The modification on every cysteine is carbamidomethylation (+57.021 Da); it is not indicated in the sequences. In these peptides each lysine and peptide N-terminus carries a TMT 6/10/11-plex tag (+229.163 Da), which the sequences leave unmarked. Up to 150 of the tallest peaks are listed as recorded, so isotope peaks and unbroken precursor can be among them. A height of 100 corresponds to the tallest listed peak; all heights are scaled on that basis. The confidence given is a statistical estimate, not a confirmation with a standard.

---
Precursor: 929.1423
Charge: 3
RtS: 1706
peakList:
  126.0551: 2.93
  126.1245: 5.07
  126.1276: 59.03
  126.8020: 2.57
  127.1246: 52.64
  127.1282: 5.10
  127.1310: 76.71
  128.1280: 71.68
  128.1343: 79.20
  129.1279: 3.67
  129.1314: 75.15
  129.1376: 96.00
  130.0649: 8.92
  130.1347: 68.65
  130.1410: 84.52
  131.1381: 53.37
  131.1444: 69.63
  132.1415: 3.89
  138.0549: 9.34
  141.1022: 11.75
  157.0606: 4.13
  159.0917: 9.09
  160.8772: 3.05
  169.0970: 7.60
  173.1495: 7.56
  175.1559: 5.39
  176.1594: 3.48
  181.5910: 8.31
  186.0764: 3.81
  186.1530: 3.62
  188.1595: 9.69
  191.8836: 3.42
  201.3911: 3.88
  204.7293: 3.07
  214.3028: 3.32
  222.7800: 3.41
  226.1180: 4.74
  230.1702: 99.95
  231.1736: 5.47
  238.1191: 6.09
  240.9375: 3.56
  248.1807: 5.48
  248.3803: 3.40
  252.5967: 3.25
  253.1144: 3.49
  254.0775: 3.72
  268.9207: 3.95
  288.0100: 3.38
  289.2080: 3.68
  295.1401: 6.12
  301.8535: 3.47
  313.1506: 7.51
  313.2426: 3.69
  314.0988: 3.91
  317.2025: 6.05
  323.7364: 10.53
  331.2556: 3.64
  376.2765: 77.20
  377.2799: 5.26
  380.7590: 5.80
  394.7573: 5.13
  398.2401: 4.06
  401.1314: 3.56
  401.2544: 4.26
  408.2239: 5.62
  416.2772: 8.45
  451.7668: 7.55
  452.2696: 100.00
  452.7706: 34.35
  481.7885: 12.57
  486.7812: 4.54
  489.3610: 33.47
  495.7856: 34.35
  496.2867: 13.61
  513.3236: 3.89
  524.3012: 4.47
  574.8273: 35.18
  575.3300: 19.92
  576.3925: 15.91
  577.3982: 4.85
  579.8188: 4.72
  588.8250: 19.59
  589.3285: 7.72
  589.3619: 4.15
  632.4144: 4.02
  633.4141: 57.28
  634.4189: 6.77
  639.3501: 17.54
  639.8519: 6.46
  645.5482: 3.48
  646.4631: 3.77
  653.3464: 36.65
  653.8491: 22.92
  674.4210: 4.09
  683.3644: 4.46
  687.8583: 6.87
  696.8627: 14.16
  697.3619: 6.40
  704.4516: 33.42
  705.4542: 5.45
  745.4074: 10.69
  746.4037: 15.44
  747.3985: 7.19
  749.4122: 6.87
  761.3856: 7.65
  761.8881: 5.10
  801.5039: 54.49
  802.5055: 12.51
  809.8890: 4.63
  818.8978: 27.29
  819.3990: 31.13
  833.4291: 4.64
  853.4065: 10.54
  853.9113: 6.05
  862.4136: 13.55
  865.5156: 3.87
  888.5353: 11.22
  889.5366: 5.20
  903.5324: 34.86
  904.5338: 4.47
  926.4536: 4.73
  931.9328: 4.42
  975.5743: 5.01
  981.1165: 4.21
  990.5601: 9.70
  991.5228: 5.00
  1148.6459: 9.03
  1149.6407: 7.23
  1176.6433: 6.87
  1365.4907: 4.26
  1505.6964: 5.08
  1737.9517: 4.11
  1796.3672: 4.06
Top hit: SKNDSWESEDSSSSPAGSLK [99%]
Mods: only the fixed ones
Elemental formula: C109[13C]12H192N27[15N]3O44
Calculated monoisotopic mass: 2784.4022 Da
Cleavages seen: 18 of 19
Protein: Similar to human chromosome 8 open reading frame 34 (C5h8orf34, D3ZPH6)
Taxon: Rattus norvegicus
Precursor neutral mass: 2784.405 Da
Residues the ladder does not order: K2-N3
Peaks accounted for:
reporter ion 126.1245
reporter ion 126.1276
reporter ion 127.1246
reporter ion 127.1282
reporter ion 127.1310
reporter ion 128.1280
reporter ion 128.1343
reporter ion 129.1279
reporter ion 129.1314
reporter ion 129.1376
reporter ion 130.1347
reporter ion 130.1410
reporter ion 131.1381
reporter ion 131.1444
reporter ion iso1 132.1415
PA-CO internal 141.1022
imm. W 159.0917
PA internal 169.0970
PAG internal 226.1180
whole tag 230.1702
whole tag iso1 231.1736
a1 289.2080
SPAG internal 313.1506
b1 317.2025
y1 376.2765
y1 iso1 377.2799
b3²⁺ 394.7573
y6²⁺ 401.2544
b4²⁺ 452.2696
b4²⁺ iso1 452.7706
b5-H2O²⁺ 486.7812
y2 489.3610
b5²⁺ 495.7856
b5²⁺ iso1 496.2867
y3 576.3925
y3 iso1 577.3982
b6-H2O²⁺ 579.8188
b6²⁺ 588.8250
b6²⁺ iso1 589.3285
y4 633.4141
y4 iso1 634.4189
a2 646.4631
b7²⁺ 653.3464
b7²⁺ iso1 653.8491
b8-H2O²⁺ 687.8583
b8²⁺ 696.8627
b8²⁺ iso1 697.3619
y5 704.4516
y5 iso1 705.4542
b9²⁺ 761.3856
b9²⁺ iso1 761.8881
y6 801.5039
y6 iso1 802.5055
b10-H2O²⁺ 809.8890
b10²⁺ 818.8978
b10²⁺ iso1 819.3990
b11-H2O²⁺ 853.4065
b11-H2O²⁺ iso1 853.9113
b11²⁺ 862.4136
y7 888.5353
y7 iso1 889.5366
b4 903.5324
b4 iso1 904.5338
y8 975.5743
b5 990.5601
a6 1148.6459
a6 iso1 1149.6407
b6 1176.6433

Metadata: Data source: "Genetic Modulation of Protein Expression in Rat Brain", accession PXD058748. Taxon: Rattus norvegicus. Recorded for this sample: material: whole brain. Digestion enzyme: trypsin. How were the spectra acquired? On Orbitrap Fusion, using HCD.